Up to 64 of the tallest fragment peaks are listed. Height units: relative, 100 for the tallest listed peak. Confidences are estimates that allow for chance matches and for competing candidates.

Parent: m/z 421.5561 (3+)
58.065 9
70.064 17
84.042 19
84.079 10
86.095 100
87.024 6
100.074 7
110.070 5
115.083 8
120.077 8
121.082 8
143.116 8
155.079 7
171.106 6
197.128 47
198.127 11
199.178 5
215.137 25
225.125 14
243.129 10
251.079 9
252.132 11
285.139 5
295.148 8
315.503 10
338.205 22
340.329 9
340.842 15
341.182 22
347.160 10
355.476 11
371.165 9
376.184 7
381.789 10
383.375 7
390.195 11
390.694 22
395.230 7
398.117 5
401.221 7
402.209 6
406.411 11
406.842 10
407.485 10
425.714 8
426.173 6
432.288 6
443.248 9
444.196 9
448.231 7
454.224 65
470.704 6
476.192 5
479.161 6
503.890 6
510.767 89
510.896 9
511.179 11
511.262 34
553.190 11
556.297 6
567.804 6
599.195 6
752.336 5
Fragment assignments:
390.195 y6 2+
425.714 y7 2+ +A
454.224 y8 2+ +G
510.767 y9 2+ +L
243.129 y4-H2O 2+
225.125 b2-H2O
338.205 b3-H2O
395.230 b4-H2O
215.137 a2
86.095 L/I immonium
Rank 1: ELLGAFEGDRR
How sure: 90%
Mods: none; Elemental formula: C54H87N17O18; Matched intensity: 39%; Protein's organism: Haloferax mediterranei; Order not fixed by the main ion series: E1-L2, F6-R11

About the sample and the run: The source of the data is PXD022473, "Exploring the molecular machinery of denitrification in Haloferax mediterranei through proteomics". Biological source: Haloferax mediterranei ATCC 33500. Sample details: strain: R-4 (ATCC 33500); material: membrane fraction (detergent micelles); genotype: wild type; treatment: anaerobic with 50 mM nitrate (denitrifying); time: 6 days anaerobic incubation; medium: 20% salt water with 0.5% yeast extract; extract: Triton X-100 solubilised membrane proteins; method: reversed-phase peptide LC, positive ESI QTOF, Auto MS/MS. The protease here was trypsin. Fragmentation method: CID.